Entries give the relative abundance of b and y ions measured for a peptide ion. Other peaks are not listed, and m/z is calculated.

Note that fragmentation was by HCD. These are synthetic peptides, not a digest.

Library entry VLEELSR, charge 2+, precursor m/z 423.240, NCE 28
175.119  4 <y1> | 213.160  23 <b2> | 262.151  6 <y2> |
317.164  1 <y5++> | 342.202  3 <b3> | 373.706  5 <y6++> |
375.235  7 <y3> | 471.245  2 <b4> | 504.278  23 <y4> |
633.320  100 <y5> | 746.404  27 <y6>

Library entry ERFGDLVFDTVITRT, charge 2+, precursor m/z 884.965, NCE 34
120.066  1 <y1> | 276.167  8 <y2> | 286.151  23 <b2> |
377.214  10 <y3> | 409.214  2 <b7++> | 433.219  6 <b3> |
482.748  2 <b8++> | 490.241  2 <b4> | 490.298  7 <y4> |
540.261  3 <b9++> | 589.367  21 <y5> | 590.785  9 <b10++> |
605.268  100 <b5> | 640.320  1 <b11++> | 690.414  85 <y6> |
718.352  9 <b6> | 747.385  2 <b13++> | 805.441  12 <y7> |
817.420  20 <b7> | 820.444  42 <y14++> | 825.436  29 <b14++> |
952.510  27 <y8> | 964.489  6 <b8> | 1051.578  17 <y9> |
1079.516  55 <b9> | 1164.662  49 <y10> | 1180.563  9 <b10> |
1279.632  15 <b11> | 1336.711  9 <y12> | 1392.716  5 <b12> |
1483.779  15 <y13> | 1493.763  2 <b13>

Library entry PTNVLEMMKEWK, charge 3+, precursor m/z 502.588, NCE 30
147.113  36 <y1> | 199.108  29 <b2> | 313.151  38 <b3> |
333.192  84 <y2> | 361.189  10 <y5++> | 412.219  78 <b4> |
426.709  20 <y6++> | 462.235  23 <y3> | 491.230  10 <y7++> |
525.303  23 <b5> | 547.772  29 <y8++> | 587.286  16 <b10++> |
590.330  38 <y4> | 597.307  28 <y9++> | 654.328  82 <y10++> |
654.346  82 <b6> | 704.852  100 <y11++> | 721.370  47 <y5> |
785.386  14 <b7> | 852.411  60 <y6> | 981.453  63 <y7> |
1094.537  65 <y8> | 1193.606  10 <y9>